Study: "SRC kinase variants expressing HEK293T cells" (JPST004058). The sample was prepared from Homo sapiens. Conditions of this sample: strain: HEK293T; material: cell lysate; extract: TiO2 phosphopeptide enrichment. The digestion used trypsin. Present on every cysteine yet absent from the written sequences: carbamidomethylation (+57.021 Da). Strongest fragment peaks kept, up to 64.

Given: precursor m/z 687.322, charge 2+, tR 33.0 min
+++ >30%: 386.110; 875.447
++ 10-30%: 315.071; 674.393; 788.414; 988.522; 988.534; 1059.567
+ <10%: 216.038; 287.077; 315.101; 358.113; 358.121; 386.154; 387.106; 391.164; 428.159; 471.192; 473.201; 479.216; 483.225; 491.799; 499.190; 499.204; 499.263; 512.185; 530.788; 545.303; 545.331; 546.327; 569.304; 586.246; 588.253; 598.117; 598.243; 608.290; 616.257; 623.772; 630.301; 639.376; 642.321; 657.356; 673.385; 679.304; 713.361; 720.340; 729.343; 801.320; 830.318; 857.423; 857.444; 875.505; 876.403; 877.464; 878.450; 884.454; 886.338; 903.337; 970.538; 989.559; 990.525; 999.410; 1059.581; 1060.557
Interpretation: Y(ph)AALSDQGLDIK
How sure: almost certain
Modified residues: phosphorylation on Y1; Elemental formula: C57H93N14O23P; Matched intensity: 58%; Backbone bonds with an ion: 8 of 11; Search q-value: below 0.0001; Protein match: Palladin (PALLD, Q8WX93); Location: 1348-1359
What each peak is: a1 = 216.038 | a2 = 287.077 | b2 = 315.071 | a3 = 358.113 | b3 = 386.110 | b4 = 499.190 | y5 = 545.331 | y6 = 673.385 | y7 = 788.414 | y8-H2O = 857.444 | y8 = 875.447 | b8 = 886.338 | y9-H2O = 970.538 | y9 = 988.534 | b9 = 999.410 | y10 = 1059.567